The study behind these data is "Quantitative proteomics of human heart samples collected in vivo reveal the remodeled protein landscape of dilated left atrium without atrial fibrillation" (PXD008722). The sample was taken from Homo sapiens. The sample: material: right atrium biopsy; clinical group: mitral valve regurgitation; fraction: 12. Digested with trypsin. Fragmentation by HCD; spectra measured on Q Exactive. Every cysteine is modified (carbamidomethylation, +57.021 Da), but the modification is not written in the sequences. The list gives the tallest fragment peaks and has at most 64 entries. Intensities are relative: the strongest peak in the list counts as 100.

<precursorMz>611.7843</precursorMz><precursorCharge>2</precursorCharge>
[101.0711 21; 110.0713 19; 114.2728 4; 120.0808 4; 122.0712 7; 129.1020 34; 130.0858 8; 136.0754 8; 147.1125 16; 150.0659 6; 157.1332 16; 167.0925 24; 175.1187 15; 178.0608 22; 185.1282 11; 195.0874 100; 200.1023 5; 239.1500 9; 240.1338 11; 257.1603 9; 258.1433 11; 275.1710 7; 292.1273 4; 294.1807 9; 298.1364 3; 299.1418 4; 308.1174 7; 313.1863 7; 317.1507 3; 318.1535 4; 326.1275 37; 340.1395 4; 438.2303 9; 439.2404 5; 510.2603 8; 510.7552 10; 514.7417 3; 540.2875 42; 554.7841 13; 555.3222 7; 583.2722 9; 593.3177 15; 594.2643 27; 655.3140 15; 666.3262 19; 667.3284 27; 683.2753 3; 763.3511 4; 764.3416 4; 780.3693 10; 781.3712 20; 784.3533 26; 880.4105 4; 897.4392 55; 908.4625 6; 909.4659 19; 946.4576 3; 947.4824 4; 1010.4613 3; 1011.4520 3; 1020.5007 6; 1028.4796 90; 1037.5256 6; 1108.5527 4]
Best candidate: GHMLEN[Deamidated]HVER
Reliability: high, 99%
Modified residues: deamidation on N6 | Formula: C50H79N17O17S | Calculated monoisotopic mass: 1221.5561 Da | Mass error: -1.6 ppm | Bonds covered: 7 of 9 | Residues the ladder does not order: H7-E9
Marked peaks: 195.0874 is b2, 1028.4796 is y8, 897.4392 is y7, 540.2875 is y4, 326.1275 is b3, 784.3533 is y6, 167.0925 is a2, 110.0713 is immonium H, 175.1187 is y1, 655.3140 is y5, 583.2722 is y9 2+, 308.1174 is b3-H2O, 880.4105 is y7-NH3, 1011.4520 is y8-NH3, 514.7417 is y8 2+, 683.2753 is b6, 1010.4613 is y8-H2O